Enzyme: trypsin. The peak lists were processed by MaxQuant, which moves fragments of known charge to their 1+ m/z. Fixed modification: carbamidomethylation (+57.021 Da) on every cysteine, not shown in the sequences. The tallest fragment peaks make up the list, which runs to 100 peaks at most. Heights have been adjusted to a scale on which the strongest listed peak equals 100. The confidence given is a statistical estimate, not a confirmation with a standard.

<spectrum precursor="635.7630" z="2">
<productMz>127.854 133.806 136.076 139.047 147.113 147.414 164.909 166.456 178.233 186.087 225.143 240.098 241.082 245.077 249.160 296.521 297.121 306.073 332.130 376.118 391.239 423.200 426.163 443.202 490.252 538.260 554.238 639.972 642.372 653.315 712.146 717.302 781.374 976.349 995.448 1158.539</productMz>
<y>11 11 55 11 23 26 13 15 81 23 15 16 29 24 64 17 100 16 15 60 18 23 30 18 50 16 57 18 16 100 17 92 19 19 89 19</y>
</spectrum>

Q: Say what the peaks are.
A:
| m/z | ion |
|---|---|
| 423.200 | y3 |
| 554.238 | y4 |
| 717.302 | y5 |
| 297.121 | b3 |
| 426.163 | b4 |
| 136.076 | immonium Y |

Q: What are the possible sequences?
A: [-17.0265]-QGQEQYMTM[+15.9949]R
How sure: secure

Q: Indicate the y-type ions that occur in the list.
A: y3, y4 and y5.

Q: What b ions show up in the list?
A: b3 and b4.

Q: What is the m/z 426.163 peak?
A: m/z 426.163 is assigned as b4, that is, the first 4 residues (QGQE), charge 1+.

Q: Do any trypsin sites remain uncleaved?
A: The peptide contains none.